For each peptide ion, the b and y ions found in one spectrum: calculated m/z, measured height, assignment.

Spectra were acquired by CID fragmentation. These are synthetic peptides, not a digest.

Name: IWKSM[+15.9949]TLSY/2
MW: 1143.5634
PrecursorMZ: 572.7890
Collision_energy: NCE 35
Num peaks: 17
182.081 250 y_1
269.113 380 y_2
300.171 440 b_2
382.197 30 y_3
428.266 60 b_3
438.736 50 b_7²⁺
482.252 190 b_8²⁺
483.245 230 y_4
515.298 20 b_4
516.247 50 y_8²⁺
662.333 90 b_5
717.312 150 y_6
763.381 70 b_6
845.407 999 y_7
876.465 529 b_7
963.497 170 b_8
1031.487 140 y_8

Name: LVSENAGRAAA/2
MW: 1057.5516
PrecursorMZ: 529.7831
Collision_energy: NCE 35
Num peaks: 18
213.160 50 b_2
300.192 10 b_3
388.230 60 y_4
414.222 100 b_8²⁺
423.707 90 y_9²⁺
429.234 60 b_4
445.252 70 y_5
449.741 270 b_9²⁺
473.241 40 y_10²⁺
485.259 999 b_10²⁺
516.289 60 y_6
614.314 50 b_6
630.332 60 y_7
671.336 40 b_7
759.374 30 y_8
827.437 50 b_8
846.406 250 y_9
898.474 60 b_9

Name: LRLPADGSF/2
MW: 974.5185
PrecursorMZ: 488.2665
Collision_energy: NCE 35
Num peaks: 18
166.086 470 y_1
253.118 300 y_2
270.192 220 b_2
310.140 110 y_3
333.700 30 b_6²⁺
362.211 30 b_7²⁺
383.277 370 b_3
405.727 709 b_8²⁺
425.167 110 y_4
431.725 30 y_8²⁺
480.329 609 b_4
551.366 260 b_5
593.257 250 y_6
666.393 310 b_6
706.341 300 y_7
723.415 250 b_7
810.447 999 b_8
862.442 20 y_8

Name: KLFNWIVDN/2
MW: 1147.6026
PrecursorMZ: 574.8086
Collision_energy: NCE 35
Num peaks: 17
242.186 24 b_2
248.088 373 y_2
345.192 24 b_5²⁺
347.156 265 y_3
389.255 120 b_3
401.734 24 b_6²⁺
451.268 84 b_7²⁺
460.240 349 y_4
503.298 180 b_4
508.782 120 b_8²⁺
646.320 96 y_5
689.377 337 b_5
760.362 132 y_6
802.461 530 b_6
901.529 999 b_7
907.431 48 y_7
1016.556 325 b_8

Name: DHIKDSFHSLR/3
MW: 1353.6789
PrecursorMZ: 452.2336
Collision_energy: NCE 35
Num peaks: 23
175.119 62 y_1
247.640 125 b_4²⁺
253.093 458 b_2
256.651 500 y_4²⁺
288.203 62 y_2
330.185 83 y_5²⁺
348.669 104 b_6²⁺
366.177 187 b_3
373.701 999 y_6²⁺
375.235 646 y_3
422.203 83 b_7²⁺
431.214 208 y_7²⁺
490.733 125 b_8²⁺
494.272 62 b_4
495.262 853 y_8²⁺
512.294 416 y_4
534.249 21 b_9²⁺
551.804 770 y_9²⁺
609.299 166 b_5
659.362 42 y_5
746.394 62 y_6
843.400 42 b_7
861.421 125 y_7

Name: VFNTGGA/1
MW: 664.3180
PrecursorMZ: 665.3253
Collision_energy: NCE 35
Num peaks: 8
247.144 110 b_2
305.146 140 y_4
361.187 360 b_3
419.188 689 y_5
462.235 999 b_4
519.256 829 b_5
566.257 140 y_6
576.278 400 b_6

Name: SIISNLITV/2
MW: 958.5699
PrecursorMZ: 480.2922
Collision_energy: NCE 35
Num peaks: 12
201.123 272 b_2
219.134 886 y_2
314.207 114 b_3
332.218 318 y_3
401.239 159 b_4
445.302 272 y_4
515.282 182 b_5
628.366 454 b_6
646.377 204 y_6
741.451 999 b_7
759.461 182 y_7
842.498 636 b_8

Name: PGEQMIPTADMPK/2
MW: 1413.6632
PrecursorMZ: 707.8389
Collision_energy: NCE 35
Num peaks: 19
244.166 40 y_2
284.124 100 b_3
375.206 100 y_3
412.183 80 b_4
490.233 20 y_4
543.223 130 b_5
561.270 20 y_5
656.307 400 b_6
662.318 30 y_6
753.360 10 b_7
759.371 999 y_7
872.455 220 y_8
925.445 20 b_9
1003.495 150 y_9
1040.472 150 b_10
1131.554 50 y_10
1171.512 60 b_11
1260.596 10 y_11
1317.618 30 y_12